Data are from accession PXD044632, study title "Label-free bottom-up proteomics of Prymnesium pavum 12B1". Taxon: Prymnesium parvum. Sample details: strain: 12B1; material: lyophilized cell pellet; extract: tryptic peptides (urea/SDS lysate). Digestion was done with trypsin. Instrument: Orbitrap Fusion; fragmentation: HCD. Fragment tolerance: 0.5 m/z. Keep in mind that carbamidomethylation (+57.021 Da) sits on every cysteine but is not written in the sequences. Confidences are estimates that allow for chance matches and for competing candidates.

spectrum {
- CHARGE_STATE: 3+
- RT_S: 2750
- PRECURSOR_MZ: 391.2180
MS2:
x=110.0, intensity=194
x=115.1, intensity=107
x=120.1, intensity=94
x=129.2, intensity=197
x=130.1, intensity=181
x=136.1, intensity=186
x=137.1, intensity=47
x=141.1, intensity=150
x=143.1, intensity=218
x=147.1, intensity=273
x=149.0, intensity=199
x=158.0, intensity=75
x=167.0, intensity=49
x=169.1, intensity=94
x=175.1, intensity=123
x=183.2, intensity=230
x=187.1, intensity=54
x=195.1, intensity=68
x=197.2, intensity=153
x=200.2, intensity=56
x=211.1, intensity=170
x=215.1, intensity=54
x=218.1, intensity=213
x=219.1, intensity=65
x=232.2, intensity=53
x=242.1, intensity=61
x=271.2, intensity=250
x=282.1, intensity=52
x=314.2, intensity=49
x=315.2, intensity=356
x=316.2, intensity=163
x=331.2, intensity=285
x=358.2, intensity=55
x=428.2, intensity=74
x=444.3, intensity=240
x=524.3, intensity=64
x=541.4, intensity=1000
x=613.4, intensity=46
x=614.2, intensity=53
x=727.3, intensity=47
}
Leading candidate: YGHSVSLIPAK [99%]
Modified residues: none
Chemical formula: C54H86N14O15
Monoisotopic mass: 1170.6397 Da
Precursor error: -6.4 ppm
Share of listed intensity explained: 48%
Cleavages seen: 5 of 10
Source protein: Attractin/MKLN-like beta-propeller domain-containing protein (AB1Y20_010419, A0AB34IQQ6)
Species: Prymnesium parvum
Residues whose order the peaks leave open: Y1-H3, S4-S6
Interpreted peaks: 541.4 -> y5; 315.2 -> y3; 147.1 -> y1; 271.2 -> y5^2+; 218.1 -> y2; 129.2 -> y1-18; 110.0 -> imm(H); 136.1 -> imm(Y); 158.0 -> y3^2+; 524.3 -> y5-17; 200.2 -> y2-18; 358.2 -> b3